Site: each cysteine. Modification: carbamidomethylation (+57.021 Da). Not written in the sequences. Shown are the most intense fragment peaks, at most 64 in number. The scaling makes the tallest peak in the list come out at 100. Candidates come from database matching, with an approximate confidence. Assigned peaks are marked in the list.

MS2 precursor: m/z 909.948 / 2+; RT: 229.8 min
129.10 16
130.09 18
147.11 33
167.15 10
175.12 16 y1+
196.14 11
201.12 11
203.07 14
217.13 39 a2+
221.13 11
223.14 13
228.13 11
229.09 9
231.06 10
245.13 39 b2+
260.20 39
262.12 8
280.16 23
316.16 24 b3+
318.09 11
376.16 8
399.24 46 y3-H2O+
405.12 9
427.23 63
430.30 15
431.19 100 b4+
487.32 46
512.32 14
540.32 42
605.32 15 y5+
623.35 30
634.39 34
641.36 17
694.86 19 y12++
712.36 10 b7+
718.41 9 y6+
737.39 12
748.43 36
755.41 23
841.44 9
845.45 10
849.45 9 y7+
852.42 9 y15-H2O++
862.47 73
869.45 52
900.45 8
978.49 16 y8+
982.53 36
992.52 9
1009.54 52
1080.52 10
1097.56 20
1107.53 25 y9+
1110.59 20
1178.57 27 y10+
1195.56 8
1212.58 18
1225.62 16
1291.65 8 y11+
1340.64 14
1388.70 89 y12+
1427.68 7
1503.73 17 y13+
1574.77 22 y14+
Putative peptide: PFADPLAEEMLSTLER
ID confidence: almost certain
Modified residues: none | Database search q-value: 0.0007 | Neutral mass: 1817.881 Da

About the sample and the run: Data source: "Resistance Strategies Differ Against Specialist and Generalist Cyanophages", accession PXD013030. The sample: organism: Synechococcus; treatment: cyanophage infection. Enzymatic digestion was performed using trypsin. MS/MS on Q Exactive, fragmentation by HCD.